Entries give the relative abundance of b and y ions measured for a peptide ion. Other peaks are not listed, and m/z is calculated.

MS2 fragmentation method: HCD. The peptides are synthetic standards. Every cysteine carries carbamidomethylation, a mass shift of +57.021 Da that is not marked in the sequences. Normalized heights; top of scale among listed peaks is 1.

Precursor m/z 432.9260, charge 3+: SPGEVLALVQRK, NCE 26
147.113	0.02 y1;
185.092	0.14 b2;
242.114	0.03 b3;
265.674	0.08 y4^2;
303.214	0.03 y2;
322.216	0.09 y5^2;
357.735	0.06 y6^2;
371.156	0.03 b4;
414.277	0.12 y7^2;
431.272	0.23 y3;
463.811	0.12 y8^2;
470.225	0.05 b5;
528.332	0.09 y9^2;
530.341	0.37 y4;
556.843	1.00 y10^2;
583.309	0.06 b6;
605.369	0.25 y11^2;
643.425	0.25 y5;
654.346	0.08 b7;
714.462	0.25 y6;
767.430	0.03 b8;
827.546	0.11 y7;
926.615	0.02 y8

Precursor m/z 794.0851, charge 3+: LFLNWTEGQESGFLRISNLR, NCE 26
175.119	0.03 y1;
261.160	0.49 b2;
374.244	0.11 b3;
488.287	0.08 b4;
489.278	0.03 y4;
538.322	0.03 y9^2;
581.838	0.05 y10^2;
646.359	0.14 y11^2;
674.366	0.10 b5;
710.389	0.04 y12^2;
738.900	0.40 y13^2;
775.414	0.03 b6;
803.421	0.40 y14^2;
853.945	1.00 y15^2;
946.984	0.59 y16^2;
1004.006	0.74 y17^2;
1060.548	0.49 y18^2;
1134.082	0.04 y19^2

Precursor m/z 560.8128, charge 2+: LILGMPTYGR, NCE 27
227.175	0.54 b2;
297.156	0.08 y5^2;
340.259	0.05 b3;
362.676	0.05 y6^2;
397.281	0.07 b4;
447.729	0.06 y8^2;
496.251	0.02 y4;
528.321	0.03 b5;
593.304	0.82 y5;
724.345	0.11 y6;
781.366	0.59 y7;
894.450	1.00 y8;
1007.534	0.03 y9

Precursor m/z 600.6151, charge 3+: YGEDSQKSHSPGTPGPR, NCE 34
175.119	0.14 y1;
221.092	0.34 b2;
341.188	0.20 y7^2;
350.135	0.11 b3;
426.246	0.31 y4;
465.162	0.10 b4;
560.239	0.17 b10^2;
584.315	0.14 y6;
624.826	0.10 y12^2;
668.342	0.33 y13^2;
681.368	1.00 y7;
725.855	0.34 y14^2;
768.400	0.34 y8;
790.377	0.29 y15^2;
818.887	0.77 y16^2;
992.491	0.19 y10